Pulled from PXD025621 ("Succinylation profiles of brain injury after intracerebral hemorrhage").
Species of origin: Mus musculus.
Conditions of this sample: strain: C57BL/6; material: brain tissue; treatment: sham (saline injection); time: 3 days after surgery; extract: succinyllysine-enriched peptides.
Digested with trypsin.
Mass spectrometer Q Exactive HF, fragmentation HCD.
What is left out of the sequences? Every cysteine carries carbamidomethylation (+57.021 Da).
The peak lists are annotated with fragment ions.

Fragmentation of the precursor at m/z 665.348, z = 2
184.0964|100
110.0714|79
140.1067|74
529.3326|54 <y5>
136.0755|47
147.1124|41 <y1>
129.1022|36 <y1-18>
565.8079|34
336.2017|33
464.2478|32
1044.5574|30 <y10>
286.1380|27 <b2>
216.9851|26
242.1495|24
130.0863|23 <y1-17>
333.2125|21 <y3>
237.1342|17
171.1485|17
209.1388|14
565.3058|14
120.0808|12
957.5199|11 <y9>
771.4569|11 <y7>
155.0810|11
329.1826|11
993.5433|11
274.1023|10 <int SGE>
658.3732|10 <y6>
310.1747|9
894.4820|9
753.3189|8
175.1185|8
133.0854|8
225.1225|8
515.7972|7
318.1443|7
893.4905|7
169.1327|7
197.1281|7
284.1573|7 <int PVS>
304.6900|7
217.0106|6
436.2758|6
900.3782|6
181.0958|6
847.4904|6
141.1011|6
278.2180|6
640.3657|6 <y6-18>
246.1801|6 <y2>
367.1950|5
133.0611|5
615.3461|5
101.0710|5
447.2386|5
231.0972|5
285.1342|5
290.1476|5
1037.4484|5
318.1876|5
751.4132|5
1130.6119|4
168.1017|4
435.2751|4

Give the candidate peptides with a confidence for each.
GK(+100.02)SGEIEPVSVK
Confidence in the match: 99%

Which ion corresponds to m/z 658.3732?
The peak at m/z 658.3732 comes from y6, that is, the last 6 residues (EPVSVK), charge 1+.

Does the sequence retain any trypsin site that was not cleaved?
Zero.

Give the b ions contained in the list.
b2.